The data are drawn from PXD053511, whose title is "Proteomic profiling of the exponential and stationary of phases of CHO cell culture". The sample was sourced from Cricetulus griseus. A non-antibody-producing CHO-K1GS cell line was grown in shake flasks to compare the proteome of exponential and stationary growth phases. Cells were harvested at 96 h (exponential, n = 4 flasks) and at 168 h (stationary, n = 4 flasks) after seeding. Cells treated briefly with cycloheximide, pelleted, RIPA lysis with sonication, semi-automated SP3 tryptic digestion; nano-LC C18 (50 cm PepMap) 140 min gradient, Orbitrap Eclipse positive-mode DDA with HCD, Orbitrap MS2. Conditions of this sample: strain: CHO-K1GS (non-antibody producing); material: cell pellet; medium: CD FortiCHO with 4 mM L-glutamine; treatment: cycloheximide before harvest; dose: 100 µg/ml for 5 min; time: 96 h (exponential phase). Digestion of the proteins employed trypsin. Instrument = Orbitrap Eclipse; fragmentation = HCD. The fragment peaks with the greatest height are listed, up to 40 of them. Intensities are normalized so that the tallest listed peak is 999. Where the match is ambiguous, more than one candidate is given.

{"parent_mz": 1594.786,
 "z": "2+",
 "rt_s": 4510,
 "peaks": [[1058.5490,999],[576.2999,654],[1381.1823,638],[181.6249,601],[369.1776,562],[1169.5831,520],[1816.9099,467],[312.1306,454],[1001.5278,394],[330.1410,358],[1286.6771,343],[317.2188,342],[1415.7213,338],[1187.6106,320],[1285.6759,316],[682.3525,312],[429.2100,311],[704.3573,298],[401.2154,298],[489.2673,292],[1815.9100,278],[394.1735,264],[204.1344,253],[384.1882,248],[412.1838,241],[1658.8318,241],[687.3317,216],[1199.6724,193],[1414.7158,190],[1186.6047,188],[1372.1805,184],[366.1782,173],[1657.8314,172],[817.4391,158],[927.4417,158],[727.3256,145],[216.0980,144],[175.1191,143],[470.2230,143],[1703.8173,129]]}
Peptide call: GGSQVPGVDTSSTSLGTGSVEVQGPSLQSGDIGK (strong, 90%)
Mods: none
Backbone bonds with an ion: 16 of 33
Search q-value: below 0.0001
Measured neutral mass: 3187.557 Da
Order taken from the database: G1-Q4, P6-V8, D9-L15, G16-T17, G18-V20, P25-S26, G30-D31, G33-K34
Explained peaks:
- 204.1344: y2
- 317.2188: y3
- 489.2673: y5
- 576.2999: y6
- 704.3573: y7
- 817.4391: y8
- 1001.5278: y10
- 1058.5490: y11
- 1186.6047: y12
- 1285.6759: y13
- 1414.7158: y14
- 1657.8314: y17
- 1815.9100: y19
- 330.1410: b4
- 429.2100: b5
- 682.3525: b8
- 687.3317: y7-NH3
- 1169.5831: y12-NH3
- 1372.1805: y29-NH3^2
- 312.1306: b4-H2O
- 412.1838: b5-NH3
- 401.2154: a5
- 216.0980: int(SQ)
- 369.1776: int(PGVD)
- 470.2230: int(PGVDT)
- 1286.6771: y13 isotope
- 1658.8318: y17 isotope
- 1816.9099: y19 isotope